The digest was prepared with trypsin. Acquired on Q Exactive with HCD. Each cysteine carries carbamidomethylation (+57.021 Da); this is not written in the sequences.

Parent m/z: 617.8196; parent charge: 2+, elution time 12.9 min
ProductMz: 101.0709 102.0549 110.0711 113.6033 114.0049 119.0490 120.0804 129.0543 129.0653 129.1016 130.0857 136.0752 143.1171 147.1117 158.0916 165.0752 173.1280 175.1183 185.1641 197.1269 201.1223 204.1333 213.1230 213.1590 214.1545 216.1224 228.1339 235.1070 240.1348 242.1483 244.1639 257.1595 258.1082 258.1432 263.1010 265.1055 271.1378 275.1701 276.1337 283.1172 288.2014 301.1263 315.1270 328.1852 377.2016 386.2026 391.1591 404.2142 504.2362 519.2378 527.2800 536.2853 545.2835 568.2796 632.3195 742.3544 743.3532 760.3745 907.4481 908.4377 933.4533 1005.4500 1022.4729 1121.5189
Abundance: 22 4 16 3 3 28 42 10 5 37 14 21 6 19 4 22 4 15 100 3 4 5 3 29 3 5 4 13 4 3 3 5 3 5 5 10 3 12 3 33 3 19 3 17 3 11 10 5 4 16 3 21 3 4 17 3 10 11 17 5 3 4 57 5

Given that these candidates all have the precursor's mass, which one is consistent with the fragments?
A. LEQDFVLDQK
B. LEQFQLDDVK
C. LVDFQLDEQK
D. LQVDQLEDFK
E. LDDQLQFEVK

(C)

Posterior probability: 0.99
Peak identities: Q immonium at 101.0709, E immonium at 102.0549, F immonium at 120.0804, y1-H2O at 129.1016, y1-NH3 at 130.0857, y1 at 147.1117, a2 at 185.1641, b2 at 213.1590, int. QL-CO at 214.1545, int. DF-CO at 235.1070, int. QL at 242.1483, y2-H2O at 257.1595, int. EQ at 258.1082, y2-NH3 at 258.1432, int. DF at 263.1010, y2 at 275.1701, int. FQ at 276.1337, b3 at 328.1852, y3-H2O at 386.2026, int. DFQ at 391.1591, y3 at 404.2142, y4 at 519.2378, y5 at 632.3195, y6-NH3 at 743.3532, y6 at 760.3745, y7 at 907.4481, y8-NH3 at 1005.4500, y8 at 1022.4729